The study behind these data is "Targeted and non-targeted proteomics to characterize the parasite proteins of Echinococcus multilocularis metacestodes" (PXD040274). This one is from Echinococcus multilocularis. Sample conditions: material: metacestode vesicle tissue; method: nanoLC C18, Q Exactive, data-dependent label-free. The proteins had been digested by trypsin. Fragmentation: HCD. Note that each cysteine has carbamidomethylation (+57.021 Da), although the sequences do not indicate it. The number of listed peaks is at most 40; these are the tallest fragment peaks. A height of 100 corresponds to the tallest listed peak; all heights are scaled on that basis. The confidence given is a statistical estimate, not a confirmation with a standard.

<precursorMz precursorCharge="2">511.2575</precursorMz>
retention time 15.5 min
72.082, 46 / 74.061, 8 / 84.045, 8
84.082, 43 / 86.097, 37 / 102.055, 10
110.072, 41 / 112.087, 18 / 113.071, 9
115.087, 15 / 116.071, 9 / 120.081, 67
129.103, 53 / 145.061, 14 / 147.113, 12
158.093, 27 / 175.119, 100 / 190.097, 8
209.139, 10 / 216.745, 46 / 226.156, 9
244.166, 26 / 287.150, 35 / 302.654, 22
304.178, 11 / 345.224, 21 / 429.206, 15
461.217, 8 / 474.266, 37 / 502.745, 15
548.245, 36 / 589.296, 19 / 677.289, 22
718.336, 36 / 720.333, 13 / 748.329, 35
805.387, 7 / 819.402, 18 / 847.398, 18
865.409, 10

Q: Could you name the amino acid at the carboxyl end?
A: Arginine [R].

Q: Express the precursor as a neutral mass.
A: 1020.500 Da, the result of (m/z minus 1.00728) times 2.

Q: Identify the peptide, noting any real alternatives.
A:
1. FREDEAVR (0.99)

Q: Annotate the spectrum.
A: 72.082: imm(V) | 84.045: imm(E-H2O) | 102.055: imm(E) | 112.087: imm(R-NH3) | 120.081: imm(F) | 158.093: y1-NH3 | 175.119: y1 | 287.150: b2-NH3 | 304.178: b2 | 345.224: y3 | 429.206: y7-NH3^2 | 474.266: y4 | 502.745: precursor-NH3^2 | 548.245: b4 | 589.296: y5 | 677.289: b5 | 718.336: y6 | 720.333: a6 | 748.329: b6 | 819.402: a7 | 847.398: b7

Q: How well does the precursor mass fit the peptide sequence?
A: Theoretical m/z = 511.2567, thus error = +1.6 ppm.